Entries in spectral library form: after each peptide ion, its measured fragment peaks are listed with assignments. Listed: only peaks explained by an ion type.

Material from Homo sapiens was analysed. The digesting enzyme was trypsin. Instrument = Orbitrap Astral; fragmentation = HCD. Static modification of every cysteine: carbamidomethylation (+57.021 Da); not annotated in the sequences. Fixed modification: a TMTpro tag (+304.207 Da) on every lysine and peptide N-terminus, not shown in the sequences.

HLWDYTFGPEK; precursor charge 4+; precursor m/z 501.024
[
#1 110.071 4 "imm. H"
#2 120.080 72 "imm. F"
#3 136.075 14 "imm. Y"
#4 155.081 16 "int GP"
#5 159.091 22 "imm. W"
#6 199.107 3 "int PE-CO"
#7 221.639 13 "b1^2"
#8 227.102 11 "int PE"
#9 278.181 8 "b2^2"
#10 302.112 4 "int WD"
#11 305.214 11 "whole tag"
#12 330.206 7 "y3-H2O^2"
#13 339.211 25 "y3^2"
#14 371.222 25 "b3^2"
#15 419.733 7 "b4-H2O^2"
#16 428.733 100 "b4^2"
#17 442.271 44 "b1"
#18 451.319 64 "y1"
#19 510.268 28 "b5^2"
#20 527.360 7 "a2"
#21 551.784 39 "b6-H2O^2"
#22 555.358 25 "b2"
#23 560.796 4 "b6^2"
#24 562.352 23 "y2-H2O"
#25 566.223 5 "int WDYT"
#26 580.363 42 "y2"
#27 653.829 5 "b8-H2O^2"
#28 662.833 7 "b8^2"
#29 677.413 14 "y3"
#30 713.442 3 "a3"
#31 741.439 12 "b3"
#32 856.460 7 "b4"
#33 1019.529 3 "b5"
]
Match confidence: very strong, 99%

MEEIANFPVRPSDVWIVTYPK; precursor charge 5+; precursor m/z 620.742
[
#1 120.080 26 "imm. F"
#2 136.076 51 "imm. Y"
#3 158.092 9 "int AN-CO"
#4 159.091 50 "imm. W"
#5 173.127 4 "int VT-CO"
#6 186.086 23 "int AN"
#7 201.123 4 "int VT"
#8 243.132 9 "int EI"
#9 274.690 27 "y2^2"
#10 299.170 36 "int IAN"
#11 305.216 7 "whole tag"
#12 314.171 13 "int EIA"
#13 408.258 4 "a1"
#14 428.214 18 "int EIAN"
#15 436.258 9 "b1"
#16 451.319 55 "y1"
#17 548.372 100 "y2"
#18 565.297 11 "b2"
#19 694.339 23 "b3"
#20 737.894 9 "b10-NH3^2"
#21 795.466 7 "y4-NH3"
#22 887.440 7 "b13-NH3^2"
#23 895.953 24 "b13^2"
#24 945.489 28 "b14^2"
#25 992.503 5 "b6"
#26 1030.018 6 "b15-NH3^2"
#27 1038.527 40 "b15^2"
#28 1186.630 7 "b18-NH3^2"
]
Match confidence: very strong, 99%

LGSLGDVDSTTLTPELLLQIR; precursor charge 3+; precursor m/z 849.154
[
#1 175.118 26 "y1"
#2 187.108 5 "int DV-CO"
#3 199.107 14 "int TP"
#4 203.065 9 "int DS"
#5 215.102 7 "int DV"
#6 215.139 16 "int TL"
#7 227.103 19 "int PE"
#8 242.150 7 "int LQ"
#9 271.179 4 "y2-NH3"
#10 272.123 6 "int GDV"
#11 286.139 8 "int LGD"
#12 288.203 11 "y2"
#13 305.214 12 "whole tag"
#14 328.152 6 "int TPE"
#15 330.130 5 "int DVD"
#16 340.185 20 "int PEL"
#17 387.151 7 "int GDVD"
#18 416.260 13 "y3"
#19 418.296 19 "b1"
#20 475.320 12 "b2"
#21 529.344 15 "y4"
#22 544.337 17 "b3-H2O"
#23 562.352 24 "b3"
#24 642.428 4 "y5"
#25 675.435 20 "b4"
#26 732.452 9 "b5"
#27 755.511 26 "y6"
#28 847.482 82 "b6"
#29 884.552 6 "y7"
#30 946.551 18 "b7"
#31 981.609 100 "y8"
#32 1061.571 9 "b8"
#33 1082.654 32 "y9"
#34 1195.736 13 "y10"
#35 1332.690 8 "b11-H2O"
]
Match confidence: very strong, 99%